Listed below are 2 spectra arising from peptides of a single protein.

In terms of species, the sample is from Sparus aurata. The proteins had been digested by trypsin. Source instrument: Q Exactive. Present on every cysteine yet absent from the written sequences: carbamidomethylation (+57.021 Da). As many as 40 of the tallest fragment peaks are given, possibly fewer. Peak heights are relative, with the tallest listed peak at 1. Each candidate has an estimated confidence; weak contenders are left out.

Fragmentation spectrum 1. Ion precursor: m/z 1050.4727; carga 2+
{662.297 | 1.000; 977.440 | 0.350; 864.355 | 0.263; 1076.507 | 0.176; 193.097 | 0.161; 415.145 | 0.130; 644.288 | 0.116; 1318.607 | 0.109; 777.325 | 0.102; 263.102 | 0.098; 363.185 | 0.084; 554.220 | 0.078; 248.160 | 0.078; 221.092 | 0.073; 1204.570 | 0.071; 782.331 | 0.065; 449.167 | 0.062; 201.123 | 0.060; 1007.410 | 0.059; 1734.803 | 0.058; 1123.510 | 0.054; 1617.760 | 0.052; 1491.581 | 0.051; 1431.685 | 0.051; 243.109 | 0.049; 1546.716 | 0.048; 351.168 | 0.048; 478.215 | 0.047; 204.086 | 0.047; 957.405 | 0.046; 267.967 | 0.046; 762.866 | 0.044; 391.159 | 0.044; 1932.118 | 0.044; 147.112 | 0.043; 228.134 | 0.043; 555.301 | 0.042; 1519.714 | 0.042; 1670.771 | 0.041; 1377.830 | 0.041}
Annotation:
y1+: 147.112
y2+: 248.160
y3+: 363.185
y4+: 478.215
y6+: 662.297
y7+: 777.325
y8+: 864.355
y9+: 977.440
y10+: 1076.507
y11+: 1204.570
y12+: 1318.607
y13+: 1431.685
y14+: 1546.716
y15+: 1617.760
b2+: 221.092
b5+: 554.220
b7+: 782.331
b10+: 1123.510
y6-H2O+: 644.288
b9-NH3+: 1007.410
a2+: 193.097
int. LS: 201.123
int. LN: 228.134
int. NQ: 243.109
int. FD: 263.102
int. DPSD: 415.145
int. FDAD: 449.167
Match: GYFDADLNQVLSDPSDDTK [99%]

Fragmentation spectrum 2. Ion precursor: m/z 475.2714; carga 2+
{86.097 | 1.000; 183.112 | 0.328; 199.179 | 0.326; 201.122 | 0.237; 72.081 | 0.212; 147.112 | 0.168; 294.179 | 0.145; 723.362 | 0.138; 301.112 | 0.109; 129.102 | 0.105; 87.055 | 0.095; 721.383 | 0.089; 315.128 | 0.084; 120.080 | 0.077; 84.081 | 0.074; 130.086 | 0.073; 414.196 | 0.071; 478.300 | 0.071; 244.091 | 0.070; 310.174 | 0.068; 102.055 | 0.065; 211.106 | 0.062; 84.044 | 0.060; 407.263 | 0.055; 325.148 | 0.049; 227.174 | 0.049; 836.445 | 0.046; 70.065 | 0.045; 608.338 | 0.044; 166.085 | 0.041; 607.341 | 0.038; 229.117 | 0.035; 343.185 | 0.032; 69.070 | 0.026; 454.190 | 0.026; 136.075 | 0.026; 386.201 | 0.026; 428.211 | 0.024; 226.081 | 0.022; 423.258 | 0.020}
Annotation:
y1+: 147.112
y2+: 310.174
y3+: 423.258
y5+: 608.338
y6+: 723.362
y7+: 836.445
b2+: 227.174
y1-H2O+: 129.102
y1-NH3+: 130.086
a2+: 199.179
int. DAN: 301.112
int. IDAN: 414.196
immonium K-NH3: 84.081
immonium L/I: 86.097
immonium N: 87.055
immonium Y: 136.075
Match: IIDANLYK [99%]
Further peaks fit a co-eluting peptide: EVNEALFK (2+), giving b2+ 229.117, y2+ 294.179, y3+ 407.263, y4+ 478.300, y5+ 607.341, y6+ 721.383

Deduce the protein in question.
Epiplakin 1 (EPPK1, A0A671YTV5).